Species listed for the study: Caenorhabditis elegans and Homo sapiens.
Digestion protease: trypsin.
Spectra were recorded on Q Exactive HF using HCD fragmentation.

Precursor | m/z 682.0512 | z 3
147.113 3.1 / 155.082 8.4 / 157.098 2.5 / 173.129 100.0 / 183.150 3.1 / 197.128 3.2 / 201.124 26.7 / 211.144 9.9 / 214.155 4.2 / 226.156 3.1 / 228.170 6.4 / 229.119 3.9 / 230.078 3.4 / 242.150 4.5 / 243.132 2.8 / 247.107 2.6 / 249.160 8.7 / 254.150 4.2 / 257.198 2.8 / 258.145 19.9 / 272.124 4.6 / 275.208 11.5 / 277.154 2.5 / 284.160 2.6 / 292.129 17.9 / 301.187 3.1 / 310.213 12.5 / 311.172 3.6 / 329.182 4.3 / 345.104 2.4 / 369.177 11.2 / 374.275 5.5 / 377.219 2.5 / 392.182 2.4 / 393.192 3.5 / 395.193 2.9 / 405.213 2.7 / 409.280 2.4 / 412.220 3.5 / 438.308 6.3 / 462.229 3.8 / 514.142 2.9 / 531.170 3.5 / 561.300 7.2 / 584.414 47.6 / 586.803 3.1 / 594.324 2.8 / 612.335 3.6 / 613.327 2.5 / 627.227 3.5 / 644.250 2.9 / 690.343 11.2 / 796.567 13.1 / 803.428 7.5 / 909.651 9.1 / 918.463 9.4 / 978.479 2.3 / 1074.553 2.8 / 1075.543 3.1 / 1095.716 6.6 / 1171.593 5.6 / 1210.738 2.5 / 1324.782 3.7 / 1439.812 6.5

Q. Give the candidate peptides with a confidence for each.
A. SIGAYIDNDGEIIVPLVKK
Match confidence: almost certain, 99%

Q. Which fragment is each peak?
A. y1 (147.113), a2 (173.129), int PL-CO (183.150), int VP (197.128), b2 (201.124), int PL (211.144), int VK (228.170), int ID (229.119), int DN (230.078), int YI-CO (249.160), y2-H2O (257.198), b3 (258.145), y2 (275.208), int YI (277.154), int GAY (292.129), a4 (301.187), int IVP (310.213), b4-H2O (311.172), b4 (329.182), int DND (345.104), y3 (374.275), int YID (392.182), int IGAY (405.213), int VPLV (409.280), int PLVK (438.308), y5 (584.414), y7 (796.567), y8 (909.651), y10 (1095.716), y11 (1210.738), y12 (1324.782), y13 (1439.812)
Likely co-fragmented peptide: QITSISIEPGVDIEVTRAD [z=3] - b2 (242.150), y4 (462.229), y5 (561.300), y6 (690.343), y7 (803.428), y11 (1171.593)